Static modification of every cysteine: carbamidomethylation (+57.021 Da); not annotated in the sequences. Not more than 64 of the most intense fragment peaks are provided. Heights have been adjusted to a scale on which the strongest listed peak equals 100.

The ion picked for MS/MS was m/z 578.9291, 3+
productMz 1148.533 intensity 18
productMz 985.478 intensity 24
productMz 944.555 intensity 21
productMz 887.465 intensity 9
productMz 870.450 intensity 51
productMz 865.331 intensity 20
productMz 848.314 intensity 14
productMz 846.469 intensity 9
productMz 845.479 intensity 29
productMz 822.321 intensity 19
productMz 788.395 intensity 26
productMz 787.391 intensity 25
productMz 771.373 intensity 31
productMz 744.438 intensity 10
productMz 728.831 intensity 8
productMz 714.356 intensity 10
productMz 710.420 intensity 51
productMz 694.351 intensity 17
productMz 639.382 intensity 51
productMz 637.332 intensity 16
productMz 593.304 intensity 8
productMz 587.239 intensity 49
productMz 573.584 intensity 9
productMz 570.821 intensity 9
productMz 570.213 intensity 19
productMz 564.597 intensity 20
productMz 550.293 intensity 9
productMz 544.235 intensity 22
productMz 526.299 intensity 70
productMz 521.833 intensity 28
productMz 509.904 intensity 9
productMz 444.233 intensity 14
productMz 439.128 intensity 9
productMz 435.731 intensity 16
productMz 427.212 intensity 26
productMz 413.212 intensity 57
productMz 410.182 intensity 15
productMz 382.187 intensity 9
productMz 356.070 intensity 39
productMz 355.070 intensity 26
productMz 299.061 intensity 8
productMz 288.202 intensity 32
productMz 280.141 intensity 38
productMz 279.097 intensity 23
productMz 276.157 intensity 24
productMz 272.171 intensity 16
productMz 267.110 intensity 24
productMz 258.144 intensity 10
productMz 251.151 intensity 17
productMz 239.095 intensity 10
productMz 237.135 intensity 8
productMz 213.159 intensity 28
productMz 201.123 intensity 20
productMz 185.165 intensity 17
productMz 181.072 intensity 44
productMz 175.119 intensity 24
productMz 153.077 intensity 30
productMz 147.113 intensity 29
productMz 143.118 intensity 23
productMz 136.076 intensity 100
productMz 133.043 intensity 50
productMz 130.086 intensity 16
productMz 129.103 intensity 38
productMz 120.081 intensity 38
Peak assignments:
- Imm-F, 120.081
- y1-18, 129.103
- y1-17, 130.086
- Imm-C(cam), 133.043
- Imm-Y, 136.076
- y1, 147.113
- a1, 153.077
- b1, 181.072
- int(LH), 251.151
- y2-18, 258.144
- int(HE), 267.110
- y2, 276.157
- int(YD), 279.097
- b2, 280.141
- y3, 413.212
- b3, 427.212
- y7^2, 435.731
- int(CYD), 439.128
- y4, 526.299
- b4, 587.239
- y5, 639.382
- y6, 710.420
- b6, 865.331
- y7, 870.450
- y8, 985.478
- y9, 1148.533
Possible sequences:
- (carb)-HVFCYDCAILHEK	firm
Monoisotopic mass: 1733.7654 Da
Taxon: Homo sapiens
Stretches of unproven order: none

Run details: Sample source (organism): Homo sapiens. Sample details: strain: U2OS; treatment: hydroxyurea; time: 2 h; extract: His10-SUMO-2 conjugate purification (denaturing). Protease for the digest: trypsin. MS2 fragmentation method: HCD.